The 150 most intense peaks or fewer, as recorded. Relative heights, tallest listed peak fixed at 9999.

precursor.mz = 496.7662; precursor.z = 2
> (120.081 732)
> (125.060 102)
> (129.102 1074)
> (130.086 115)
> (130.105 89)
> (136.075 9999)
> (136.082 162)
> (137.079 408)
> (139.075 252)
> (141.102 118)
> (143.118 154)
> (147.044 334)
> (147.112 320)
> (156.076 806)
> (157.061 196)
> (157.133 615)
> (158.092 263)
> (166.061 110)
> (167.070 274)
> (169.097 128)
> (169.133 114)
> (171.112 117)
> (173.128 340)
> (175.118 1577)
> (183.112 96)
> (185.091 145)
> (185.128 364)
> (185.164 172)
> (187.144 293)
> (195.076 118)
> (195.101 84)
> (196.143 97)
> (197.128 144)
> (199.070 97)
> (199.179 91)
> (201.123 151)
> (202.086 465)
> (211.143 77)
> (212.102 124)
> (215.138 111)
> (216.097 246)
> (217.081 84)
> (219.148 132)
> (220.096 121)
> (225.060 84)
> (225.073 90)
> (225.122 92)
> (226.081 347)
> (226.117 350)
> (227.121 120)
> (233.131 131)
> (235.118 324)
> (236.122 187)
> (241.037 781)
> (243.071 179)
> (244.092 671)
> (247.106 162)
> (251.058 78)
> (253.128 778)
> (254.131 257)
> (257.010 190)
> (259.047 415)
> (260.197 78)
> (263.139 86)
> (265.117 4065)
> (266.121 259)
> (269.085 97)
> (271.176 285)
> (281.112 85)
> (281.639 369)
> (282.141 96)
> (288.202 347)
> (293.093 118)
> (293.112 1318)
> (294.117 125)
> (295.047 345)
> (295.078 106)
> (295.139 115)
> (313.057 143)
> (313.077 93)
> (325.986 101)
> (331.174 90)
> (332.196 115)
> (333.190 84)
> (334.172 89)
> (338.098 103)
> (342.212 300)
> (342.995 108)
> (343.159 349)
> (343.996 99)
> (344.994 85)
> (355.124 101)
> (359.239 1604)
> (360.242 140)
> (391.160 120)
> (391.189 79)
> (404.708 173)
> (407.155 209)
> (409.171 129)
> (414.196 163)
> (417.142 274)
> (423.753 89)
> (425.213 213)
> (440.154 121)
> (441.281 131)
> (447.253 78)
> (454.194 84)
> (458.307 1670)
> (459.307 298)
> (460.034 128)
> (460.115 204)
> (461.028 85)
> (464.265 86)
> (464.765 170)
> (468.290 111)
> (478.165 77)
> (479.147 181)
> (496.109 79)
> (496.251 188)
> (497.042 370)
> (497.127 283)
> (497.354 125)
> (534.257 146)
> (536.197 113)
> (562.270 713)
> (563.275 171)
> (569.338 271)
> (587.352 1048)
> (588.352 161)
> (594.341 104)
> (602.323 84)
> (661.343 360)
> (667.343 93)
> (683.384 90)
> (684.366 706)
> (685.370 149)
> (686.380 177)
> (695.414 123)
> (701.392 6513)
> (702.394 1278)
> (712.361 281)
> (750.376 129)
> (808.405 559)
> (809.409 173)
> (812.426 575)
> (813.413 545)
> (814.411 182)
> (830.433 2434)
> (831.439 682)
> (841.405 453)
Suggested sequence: ALFVHSYR (prob. 0.50)
Fragment matches: F immonium = 120.081, Y immonium = 136.075, Y immonium isotope = 137.079, a_2 = 157.133, y_1-NH3 = 158.092, y_1 = 175.118, b_2 = 185.128, y_4²⁺ = 281.639, y_4²⁺ isotope = 282.141, y_5²⁺ = 331.174, b_3 = 332.196, y_6²⁺ = 404.708, y_3 = 425.213, y_4 = 562.270, y_4 isotope = 563.275, y_5 = 661.343, y_6 = 808.405, y_6 isotope = 809.409

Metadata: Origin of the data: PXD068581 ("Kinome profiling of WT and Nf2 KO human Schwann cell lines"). The specimen is from Homo sapiens. Conditions of this sample: strain: hTERT ipn02.3 2lambda Schwann cell line; material: cultured Schwann cells; genotype: NF2 knockout; clone: NF2 knockout clone 3; medium: DMEM with 10% fetal bovine serum; extract: multiplexed kinase inhibitor bead (MIB) enrichment. The proteins underwent trypsin digestion. Data were collected with HCD fragmentation on Q Exactive HF.